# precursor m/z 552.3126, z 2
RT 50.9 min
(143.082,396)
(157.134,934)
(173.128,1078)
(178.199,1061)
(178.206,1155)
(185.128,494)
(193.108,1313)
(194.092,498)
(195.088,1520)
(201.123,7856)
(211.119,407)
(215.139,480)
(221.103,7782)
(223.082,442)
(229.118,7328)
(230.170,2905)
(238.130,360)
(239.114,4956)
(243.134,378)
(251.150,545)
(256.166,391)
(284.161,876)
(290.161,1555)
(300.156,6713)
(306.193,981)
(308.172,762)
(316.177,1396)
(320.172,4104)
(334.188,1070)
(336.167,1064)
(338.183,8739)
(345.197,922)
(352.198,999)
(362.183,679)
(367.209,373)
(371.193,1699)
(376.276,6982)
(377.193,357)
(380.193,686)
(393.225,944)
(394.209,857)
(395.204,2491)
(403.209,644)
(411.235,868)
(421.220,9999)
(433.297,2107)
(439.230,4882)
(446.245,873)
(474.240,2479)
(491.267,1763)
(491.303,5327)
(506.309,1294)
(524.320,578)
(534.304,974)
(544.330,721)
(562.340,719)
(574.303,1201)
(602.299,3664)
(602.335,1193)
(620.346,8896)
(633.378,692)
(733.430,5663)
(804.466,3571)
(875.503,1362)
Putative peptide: DLAALEDK(tmt) (high, 99%)
Modified residues: a TMT 6/10/11-plex tag on K8
Elemental formula: C45[13C]4H83N10[15N]O17
Monoisotopic mass: 1102.6073 Da
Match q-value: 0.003
From protein: Spectrin alpha chain, non-erythrocytic 1 (Sptan1, P16546)
Species: Mus musculus
Residues the ladder does not order: D1-L2
Explained peaks: 201.123 is a2; 229.118 is b2; 230.170 is intact tag; 256.166 is internal LAA; 300.156 is b3; 371.193 is b4; 376.276 is y1; 491.303 is y2; 602.335 is y3-H2O; 620.346 is y3; 733.430 is y4; 804.466 is y5; 875.503 is y6

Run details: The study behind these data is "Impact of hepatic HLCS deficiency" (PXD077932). Origin (species): Mus musculus. Recorded for this sample: run type: fraction series; material: liver; genotype: Hlcs floxed; time: 24 h fasted; tmt mix: eGFP-injected control and iCre-injected Hlcs liver knockout; fraction: 5. Protease for the digest: trypsin. Acquired on Orbitrap Fusion Lumos with HCD.